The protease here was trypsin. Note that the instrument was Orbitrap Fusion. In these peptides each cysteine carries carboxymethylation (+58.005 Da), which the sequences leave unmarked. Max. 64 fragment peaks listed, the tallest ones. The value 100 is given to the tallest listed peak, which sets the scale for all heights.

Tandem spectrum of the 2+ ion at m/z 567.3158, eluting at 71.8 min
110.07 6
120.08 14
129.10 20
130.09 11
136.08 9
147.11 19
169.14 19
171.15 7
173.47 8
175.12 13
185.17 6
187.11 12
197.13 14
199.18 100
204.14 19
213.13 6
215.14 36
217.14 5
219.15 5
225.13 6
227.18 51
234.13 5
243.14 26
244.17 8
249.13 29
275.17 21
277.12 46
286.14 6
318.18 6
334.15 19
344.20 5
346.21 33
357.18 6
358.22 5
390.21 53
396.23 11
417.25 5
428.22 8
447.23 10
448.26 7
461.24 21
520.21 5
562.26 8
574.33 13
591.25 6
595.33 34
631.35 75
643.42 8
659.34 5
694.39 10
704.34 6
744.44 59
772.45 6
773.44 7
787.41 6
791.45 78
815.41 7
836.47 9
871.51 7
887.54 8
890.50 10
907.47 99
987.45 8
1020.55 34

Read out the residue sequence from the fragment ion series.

Given a precursor m/z of 567.3158 and a charge of 2+, the neutral mass equals 1132.617 Da.

y series, read from the C-terminus, starting from water plus a proton (19.018):
y1 147.11: +128.09 = K
y2 204.14: +57.03 = G
y3 275.17: +71.03 = A
y4 346.21: +71.04 = A
y5 461.24: +115.03 = D
y6 574.33: +113.09 = L/I
y7 631.35: +57.02 = G
y8 744.44: +113.09 = L/I
y9 907.47: +163.03 = M(+31.99)
y10 1020.55: +113.08 = L/I
From the last y ion to the intact peptide (MH+): 113.07 = L/I

Starting from a proton (1.007), the b series reads from the N-terminus:
b2 227.18: +226.17 = maybe L/I + L/I
b3 390.21: +163.03 = M(+31.99)

Matched peptide: ILM(diox)LGLDAAGK. Calculated mass: 1132.616 Da. Note that the steps do not separate L from I.

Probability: 0.90
Peak identities:
- y1, 147.11
- y2, 204.14
- y3, 275.17
- y4, 346.21
- y5, 461.24
- y6, 574.33
- y7, 631.35
- y8, 744.44
- y9, 907.47
- y10, 1020.55
- b2, 227.18
- b3, 390.21
- y1-H2O, 129.10
- y1-NH3, 130.09
- y2-NH3, 187.11
- a2, 199.18
- int. LM(diox)-CO, 249.13
- int. LM(diox), 277.12
- int. GLD, 286.14
- int. M(diox)LG, 334.15
- int. GLDA, 357.18
- int. LM(diox)LG, 447.23